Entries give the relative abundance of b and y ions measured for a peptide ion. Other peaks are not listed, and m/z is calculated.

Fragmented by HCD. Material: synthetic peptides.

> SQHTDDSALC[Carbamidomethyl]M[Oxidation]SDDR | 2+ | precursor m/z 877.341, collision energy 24
* <290.146, 1000> "y2"
* <353.157, 2000> "b3"
* <454.204, 1000> "b4"
* <769.796, 10000> "y13++"
* <799.271, 1000> "y6"
* <1070.424, 1000> "y9"
* <1300.478, 1000> "y11"

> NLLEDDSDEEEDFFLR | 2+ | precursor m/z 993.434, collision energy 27
* <175.119, 1500> "y1"
* <228.134, 9199> "b2"
* <288.203, 2100> "y2"
* <341.218, 7900> "b3"
* <435.271, 3000> "y3"
* <470.261, 1899> "b4"
* <582.340, 2300> "y4"
* <585.288, 500> "b5"
* <697.367, 2700> "y5"
* <700.315, 700> "b6"
* <823.329, 400> "y13++"
* <826.409, 2600> "y6"
* <879.871, 3201> "y14++"
* <936.413, 500> "y15++"
* <955.452, 2600> "y7"
* <1084.495, 2800> "y8"
* <1199.521, 3601> "y9"
* <1286.554, 5000> "y10"
* <1401.580, 3701> "y11"
* <1516.607, 8901> "y12"
* <1645.650, 10000> "y13"
* <1758.734, 3799> "y14"

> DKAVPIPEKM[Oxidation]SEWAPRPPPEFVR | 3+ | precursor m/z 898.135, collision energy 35
* <175.119, 5801> "y1"
* <244.129, 6401> "b2"
* <274.187, 600> "y2"
* <315.166, 10000> "b3"
* <414.235, 6401> "b4"
* <421.256, 2200> "y3"
* <511.287, 600> "b5"
* <547.809, 400> "y9++"
* <624.372, 800> "b6"
* <676.367, 3999> "y11++"
* <740.888, 600> "y12++"
* <784.404, 2000> "y13++"
* <841.457, 3401> "y7"
* <857.922, 800> "y14++"
* <921.970, 600> "y15++"
* <1035.017, 4800> "y17++"
* <1094.611, 800> "y9"
* <1140.086, 7402> "y19++"

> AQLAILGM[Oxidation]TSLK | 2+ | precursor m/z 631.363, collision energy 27
* <147.113, 400> "y1"
* <200.103, 10000> "b2"
* <260.197, 400> "y2"
* <313.187, 5498> "b3"
* <347.229, 400> "y3"
* <384.224, 3899> "b4"
* <439.754, 400> "y8++"
* <448.277, 500> "y4"
* <497.308, 2400> "b5"
* <531.815, 300> "y10++"
* <595.312, 500> "y5"
* <595.844, 100> "y11++"
* <610.392, 700> "b6"
* <652.333, 7700> "y6"
* <765.417, 7900> "y7"
* <878.502, 5801> "y8"
* <949.539, 6602> "y9"
* <1062.623, 5898> "y10"

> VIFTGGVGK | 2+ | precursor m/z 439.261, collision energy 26
* <204.134, 600> "y2"
* <213.160, 2600> "b2"
* <303.203, 200> "y3"
* <333.184, 300> "y7++"
* <360.228, 300> "b3"
* <417.246, 1100> "y5"
* <518.297, 1700> "b5"
* <665.362, 10000> "y7"
* <778.446, 800> "y8"

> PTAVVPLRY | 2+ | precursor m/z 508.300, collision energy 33
* <182.081, 400> "y1"
* <199.108, 2500> "b2"
* <270.145, 2700> "b3"
* <274.663, 300> "y4++"
* <338.182, 200> "y2"
* <369.213, 2300> "b4"
* <451.266, 200> "y3"
* <468.282, 500> "b5"
* <548.319, 7300> "y4"
* <647.388, 5498> "y5"
* <746.456, 4399> "y6"
* <817.493, 10000> "y7"
* <918.541, 7300> "y8"

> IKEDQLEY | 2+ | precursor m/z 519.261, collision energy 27
* <182.081, 10000> "y1"
* <242.186, 700> "b2"
* <307.661, 200> "b5++"
* <311.124, 400> "y2"
* <364.203, 400> "b6++"
* <371.229, 300> "b3"
* <424.208, 200> "y3"
* <428.724, 500> "b7++"
* <614.314, 2800> "b5"
* <727.398, 3401> "b6"
* <856.441, 5000> "b7"
* <924.431, 600> "y7"

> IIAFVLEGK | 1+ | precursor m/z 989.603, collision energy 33
* <147.113, 700> "y1"
* <204.134, 2900> "y2"
* <227.175, 4399> "b2"
* <298.213, 10000> "b3"
* <333.177, 3000> "y3"
* <445.281, 5098> "b4"
* <446.261, 5698> "y4"
* <544.349, 4700> "b5"
* <545.329, 3301> "y5"
* <657.433, 700> "b6"
* <692.398, 2200> "y6"
* <763.435, 2600> "y7"

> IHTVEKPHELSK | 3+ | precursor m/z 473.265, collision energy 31
* <147.113, 1801> "y1"
* <234.145, 800> "y2"
* <251.150, 9102> "b2"
* <347.229, 600> "y3"
* <352.198, 800> "b3"
* <355.695, 2000> "y6++"
* <419.743, 800> "y7++"
* <451.266, 200> "b4"
* <476.271, 1200> "y4"
* <484.264, 1200> "y8++"
* <533.798, 2000> "y9++"
* <536.283, 400> "b9++"
* <580.309, 1000> "b5"
* <584.322, 10000> "y10++"
* <613.330, 1200> "y5"
* <636.341, 300> "b11++"
* <652.852, 1100> "y11++"
* <710.383, 4500> "y6"
* <838.478, 1000> "y7"
* <967.521, 1899> "y8"
* <1066.589, 300> "y9"

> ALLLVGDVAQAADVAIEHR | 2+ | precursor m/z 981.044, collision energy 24
* <175.119, 1500> "y1"
* <185.128, 1200> "b2"
* <298.213, 7598> "b3"
* <312.178, 3101> "y2"
* <411.297, 7598> "b4"
* <441.220, 4800> "y3"
* <510.365, 5098> "b5"
* <554.305, 2600> "y4"
* <567.386, 1200> "b6"
* <625.342, 4700> "y5"
* <682.413, 3999> "b7"
* <697.855, 500> "y13++"
* <724.410, 4299> "y6"
* <726.365, 2000> "y14++"
* <775.900, 2800> "y15++"
* <781.482, 4399> "b8"
* <832.442, 3301> "y16++"
* <839.437, 2600> "y7"
* <852.519, 2300> "b9"
* <888.984, 1899> "y17++"
* <910.474, 5000> "y8"
* <945.526, 300> "y18++"
* <980.578, 1400> "b10"
* <1051.615, 1600> "b11"
* <1109.570, 4800> "y10"
* <1122.652, 700> "b12"
* <1180.607, 8701> "y11"
* <1237.679, 1600> "b13"
* <1279.675, 2900> "y12"
* <1336.747, 1000> "b14"
* <1394.702, 2000> "y13"
* <1407.784, 600> "b15"
* <1451.724, 10000> "y14"
* <1520.868, 400> "b16"
* <1550.792, 3401> "y15"
* <1649.911, 200> "b17"
* <1663.876, 600> "y16"
* <1786.970, 500> "b18"

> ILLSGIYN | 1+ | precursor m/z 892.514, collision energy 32
* <133.061, 645> "y1"
* <227.175, 7310> "b2"
* <296.124, 7959> "y2"
* <340.259, 1936> "b3"
* <427.292, 645> "b4"
* <466.230, 323> "y4"
* <484.313, 10000> "b5"
* <553.262, 860> "y5"
* <597.397, 1720> "b6"
* <666.346, 645> "y6"
* <760.460, 215> "b7"